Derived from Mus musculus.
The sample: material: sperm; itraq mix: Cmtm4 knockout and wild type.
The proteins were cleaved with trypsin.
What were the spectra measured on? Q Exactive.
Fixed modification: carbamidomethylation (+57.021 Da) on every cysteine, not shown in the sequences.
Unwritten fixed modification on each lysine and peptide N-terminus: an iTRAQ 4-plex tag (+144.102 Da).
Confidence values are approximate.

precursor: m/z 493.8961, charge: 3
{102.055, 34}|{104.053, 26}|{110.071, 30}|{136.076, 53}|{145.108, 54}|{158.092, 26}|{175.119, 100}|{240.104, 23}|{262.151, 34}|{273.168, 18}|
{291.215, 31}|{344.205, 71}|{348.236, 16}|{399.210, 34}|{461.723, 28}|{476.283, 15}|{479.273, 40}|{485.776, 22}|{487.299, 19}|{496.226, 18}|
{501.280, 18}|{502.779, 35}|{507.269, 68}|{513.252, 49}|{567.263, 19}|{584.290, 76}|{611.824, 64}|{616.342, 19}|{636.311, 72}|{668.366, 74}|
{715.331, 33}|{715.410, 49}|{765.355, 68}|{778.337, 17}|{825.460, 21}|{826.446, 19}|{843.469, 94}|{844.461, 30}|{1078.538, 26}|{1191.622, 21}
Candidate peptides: {"AQYEEMANHSR": "98%"}
Formula: C58[13C]3H94N19[15N]O21S | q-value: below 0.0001 | Source protein: Keratin, type II cytoskeletal 7 (Krt7, Q9DCV7) | Organism: Mus musculus | Order not fixed by the main ion series: A1-Q2
Ion assignments: 175.12: y1; 584.29: y5; 636.31: b4; 344.21: b2; 765.36: b5; 507.27: b3; 145.11: tag ion; 136.08: immonium Y; 513.25: y4; 479.27: a3; 262.15: y2; 399.21: y3; 102.06: immonium E; 715.33: y6; 110.07: immonium H; 158.09: y1-NH3; 104.05: immonium M; 567.26: y5-NH3; 496.23: y4-NH3